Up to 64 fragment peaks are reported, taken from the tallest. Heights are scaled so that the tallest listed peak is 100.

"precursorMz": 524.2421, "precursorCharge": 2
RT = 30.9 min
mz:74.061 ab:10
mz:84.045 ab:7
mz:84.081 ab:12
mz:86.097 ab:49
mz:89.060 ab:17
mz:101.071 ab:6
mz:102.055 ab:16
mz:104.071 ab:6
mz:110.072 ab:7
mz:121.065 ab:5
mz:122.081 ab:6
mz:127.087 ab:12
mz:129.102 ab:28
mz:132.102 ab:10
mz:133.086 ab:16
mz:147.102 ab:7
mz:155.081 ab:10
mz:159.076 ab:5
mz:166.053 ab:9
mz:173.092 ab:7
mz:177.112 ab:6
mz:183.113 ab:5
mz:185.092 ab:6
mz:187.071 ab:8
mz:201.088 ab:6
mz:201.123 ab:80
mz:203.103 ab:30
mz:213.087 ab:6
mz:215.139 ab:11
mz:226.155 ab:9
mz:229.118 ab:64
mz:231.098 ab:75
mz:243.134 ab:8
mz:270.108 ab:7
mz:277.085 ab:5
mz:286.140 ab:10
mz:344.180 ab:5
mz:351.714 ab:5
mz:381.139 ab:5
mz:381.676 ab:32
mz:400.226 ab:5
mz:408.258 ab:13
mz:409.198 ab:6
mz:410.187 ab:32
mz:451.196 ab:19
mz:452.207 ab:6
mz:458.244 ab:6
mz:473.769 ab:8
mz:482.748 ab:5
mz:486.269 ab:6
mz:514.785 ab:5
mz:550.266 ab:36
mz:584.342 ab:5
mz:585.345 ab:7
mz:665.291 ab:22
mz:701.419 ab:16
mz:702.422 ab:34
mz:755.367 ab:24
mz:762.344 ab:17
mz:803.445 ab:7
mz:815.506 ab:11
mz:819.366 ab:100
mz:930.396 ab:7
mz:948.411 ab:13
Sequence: VEGPDVREM(ox)
Estimated probability: 99%
Formula: C42H70N12O17S
Theoretical neutral mass: 1046.4703 Da
Mass error: -0.6 ppm
Bonds covered: 7 of 8
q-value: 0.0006
Organism: Homo sapiens
Order taken from the database: R7-E8
Annotation:
mz:74.061 ab:10 ?
mz:84.045 ab:7 E-18 immonium
mz:84.081 ab:12 ?
mz:86.097 ab:49 ?
mz:89.060 ab:17 ?
mz:101.071 ab:6 ?
mz:102.055 ab:16 E immonium
mz:104.071 ab:6 ?
mz:110.072 ab:7 ?
mz:121.065 ab:5 ?
mz:122.081 ab:6 ?
mz:127.087 ab:12 int. GP-28
mz:129.102 ab:28 ?
mz:132.102 ab:10 ?
mz:133.086 ab:16 ?
mz:147.102 ab:7 ?
mz:155.081 ab:10 int. GP
mz:159.076 ab:5 int. EG-28
mz:166.053 ab:9 y1
mz:173.092 ab:7 ?
mz:177.112 ab:6 ?
mz:183.113 ab:5 ?
mz:185.092 ab:6 int. PD-28
mz:187.071 ab:8 int. EG
mz:201.088 ab:6 ?
mz:201.123 ab:80 a2
mz:203.103 ab:30 ?
mz:213.087 ab:6 int. PD
mz:215.139 ab:11 ?
mz:226.155 ab:9 ?
mz:229.118 ab:64 b2
mz:231.098 ab:75 y2-64
mz:243.134 ab:8 ?
mz:270.108 ab:7 int. GPD
mz:277.085 ab:5 y2-18
mz:286.140 ab:10 b3
mz:344.180 ab:5 ?
mz:351.714 ab:5 ?
mz:381.139 ab:5 ?
mz:381.676 ab:32 y6(2+)
mz:400.226 ab:5 ?
mz:408.258 ab:13 ?
mz:409.198 ab:6 ?
mz:410.187 ab:32 y7(2+)
mz:451.196 ab:19 y3
mz:452.207 ab:6 ?
mz:458.244 ab:6 ?
mz:473.769 ab:8 ?
mz:482.748 ab:5 ?
mz:486.269 ab:6 y4-64
mz:514.785 ab:5 ?
mz:550.266 ab:36 y4
mz:584.342 ab:5 ?
mz:585.345 ab:7 ?
mz:665.291 ab:22 y5
mz:701.419 ab:16 ?
mz:702.422 ab:34 ?
mz:755.367 ab:24 y7-64
mz:762.344 ab:17 y6
mz:803.445 ab:7 ?
mz:815.506 ab:11 ?
mz:819.366 ab:100 y7
mz:930.396 ab:7 y8-18
mz:948.411 ab:13 y8

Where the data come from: organism=Homo sapiens. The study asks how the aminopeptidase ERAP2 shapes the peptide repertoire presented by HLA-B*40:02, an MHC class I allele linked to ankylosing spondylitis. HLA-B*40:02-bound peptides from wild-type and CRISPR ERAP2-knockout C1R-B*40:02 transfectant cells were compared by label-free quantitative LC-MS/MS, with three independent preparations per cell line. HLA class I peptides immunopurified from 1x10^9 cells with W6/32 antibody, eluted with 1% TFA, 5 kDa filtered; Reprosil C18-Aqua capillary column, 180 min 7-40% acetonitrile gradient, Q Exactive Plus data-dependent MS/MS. Recorded for this sample: strain: HMy2.C1R transfected with HLA-B*40:02; material: B lymphoblastoid cells; extract: HLA class I-bound peptides (W6/32 immunoaffinity, acid elution). Enzyme field: none; sample not digested. Fragmented by HCD.